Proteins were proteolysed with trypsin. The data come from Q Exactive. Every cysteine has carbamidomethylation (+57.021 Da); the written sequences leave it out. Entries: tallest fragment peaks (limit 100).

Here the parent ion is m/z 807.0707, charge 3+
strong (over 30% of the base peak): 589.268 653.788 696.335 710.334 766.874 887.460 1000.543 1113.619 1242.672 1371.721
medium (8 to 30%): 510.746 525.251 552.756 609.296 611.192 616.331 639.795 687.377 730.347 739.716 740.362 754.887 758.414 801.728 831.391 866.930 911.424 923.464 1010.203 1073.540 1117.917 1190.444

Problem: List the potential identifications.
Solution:
1) SDAGDKISHHEEIIEAANEVVR, 99%

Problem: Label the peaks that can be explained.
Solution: 616.331 (y_5), 687.377 (y_6 +A), 758.414 (y_7 +A), 887.460 (y_8 +E), 1000.543 (y_9 +I), 1113.619 (y_10 +I), 1242.672 (y_11 +E), 1371.721 (y_12 +E), 754.887 (y_13++ +H), 866.930 (y_15++ +SH), 923.464 (y_16++ +I), 1073.540 (y_19++ +GDK), 739.716 (y_20+++ +A), 911.424 (b_9), 589.268 (b_11++ +HE), 653.788 (b_12++ +E), 710.334 (b_13++ +I), 766.874 (b_14++ +I), 831.391 (b_15++ +E)